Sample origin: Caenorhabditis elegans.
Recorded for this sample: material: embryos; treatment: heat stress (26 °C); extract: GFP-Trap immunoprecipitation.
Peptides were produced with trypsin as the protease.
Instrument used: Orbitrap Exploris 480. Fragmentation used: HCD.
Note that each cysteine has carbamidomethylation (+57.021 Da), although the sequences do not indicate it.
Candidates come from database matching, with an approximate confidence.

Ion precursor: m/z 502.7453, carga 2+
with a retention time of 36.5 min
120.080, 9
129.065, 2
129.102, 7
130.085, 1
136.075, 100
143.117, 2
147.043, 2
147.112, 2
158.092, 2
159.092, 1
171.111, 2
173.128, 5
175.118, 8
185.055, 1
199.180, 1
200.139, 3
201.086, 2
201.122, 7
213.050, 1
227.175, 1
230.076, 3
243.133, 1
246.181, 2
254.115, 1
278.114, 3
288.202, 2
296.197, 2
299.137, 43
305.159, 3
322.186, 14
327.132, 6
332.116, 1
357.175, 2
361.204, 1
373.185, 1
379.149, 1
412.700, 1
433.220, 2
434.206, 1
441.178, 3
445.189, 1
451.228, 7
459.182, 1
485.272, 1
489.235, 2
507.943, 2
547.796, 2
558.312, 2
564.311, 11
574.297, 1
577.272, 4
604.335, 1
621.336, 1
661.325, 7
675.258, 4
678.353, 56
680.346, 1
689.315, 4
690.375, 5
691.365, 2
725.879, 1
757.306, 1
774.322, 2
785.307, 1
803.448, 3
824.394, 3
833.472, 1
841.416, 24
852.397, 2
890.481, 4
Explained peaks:
120.080: immonium F
136.075: immonium Y
158.092: y1-NH3+
175.118: y1+
243.133: int. IE
278.114: int. YN
299.137: a2+
305.159: y2-NH3+
322.186: y2+
327.132: b2+
357.175: int. NIE
412.700: y6-NH3++
433.220: y3-H2O+
434.206: y3-NH3+
441.178: b3+
451.228: y3+
564.311: y4+
661.325: y5-NH3+
678.353: y5+
824.394: y6-NH3+
841.416: y6+
Rank 1: YYNIEFR (near certain)
Modified residues: none | Explained intensity: 75% | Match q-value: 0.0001 | Taxon: Caenorhabditis elegans | Neutral mass: 1003.476 Da